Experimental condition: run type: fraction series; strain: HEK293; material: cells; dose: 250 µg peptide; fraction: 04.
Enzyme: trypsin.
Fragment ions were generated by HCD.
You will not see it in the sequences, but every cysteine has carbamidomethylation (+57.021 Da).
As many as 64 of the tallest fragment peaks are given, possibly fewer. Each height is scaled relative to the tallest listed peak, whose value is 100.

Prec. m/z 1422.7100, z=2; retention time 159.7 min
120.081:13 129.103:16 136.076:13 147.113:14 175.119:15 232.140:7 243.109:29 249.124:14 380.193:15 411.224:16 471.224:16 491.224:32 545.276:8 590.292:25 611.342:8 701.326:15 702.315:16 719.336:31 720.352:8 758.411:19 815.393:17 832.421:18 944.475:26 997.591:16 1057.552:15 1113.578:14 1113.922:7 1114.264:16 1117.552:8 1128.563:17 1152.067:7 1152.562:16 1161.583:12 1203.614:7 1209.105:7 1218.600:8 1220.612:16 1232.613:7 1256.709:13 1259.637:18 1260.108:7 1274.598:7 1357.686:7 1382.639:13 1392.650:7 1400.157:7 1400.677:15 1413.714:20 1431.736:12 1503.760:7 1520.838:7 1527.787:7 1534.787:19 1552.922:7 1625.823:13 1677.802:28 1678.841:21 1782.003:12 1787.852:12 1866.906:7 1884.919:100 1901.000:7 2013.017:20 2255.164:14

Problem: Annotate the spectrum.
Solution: 147.113: y(1) +K, 411.224: y(3) +TY, 611.342: y(5) +SI, 758.411: y(6) +F, 944.475: y(8) +GE, 1220.612: y(10) +YL, 1357.686: y(11) +H, 1527.787: y(13) +IG, 1884.919: y(16) +PEM, 2013.017: y(17) +K, 2255.164: y(19) +EI, 249.124: b(2) +TF, 491.224: b(4) +NQ, 590.292: b(5) +V, 719.336: b(6) +E, 832.421: b(7) +I, 1117.552: b(19)++, 129.103: y(1)-H2O, 1866.906: y(16)-H2O, 701.326: b(6)-H2O, 702.315: b(6)-NH3, 815.393: b(7)-NH3, 1152.067: b(20)-H2O++, 1152.562: b(20)-NH3++, 1209.105: b(21)-NH3++, 1259.637: b(22)-NH3++, 1413.714: prec-H2O++, 243.109: int NQ, 471.224: int NQVE, 120.081: F immonium, 136.076: Y immonium

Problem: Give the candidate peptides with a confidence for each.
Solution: TFNQVEIKPEMIGHYLGEFSITYK 0.99

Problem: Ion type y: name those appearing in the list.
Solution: y1, y3, y5, y6, y8, y10, y11, y13, y16, y17 and y19.

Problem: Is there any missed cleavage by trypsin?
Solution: Missed sites: 0.

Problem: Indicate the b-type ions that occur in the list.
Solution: b2, b4, b5, b6, b7 and b19.

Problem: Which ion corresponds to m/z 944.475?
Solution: What appears at m/z 944.475 is y(8), namely the last 8 residues (GEFSITYK), charge 1+.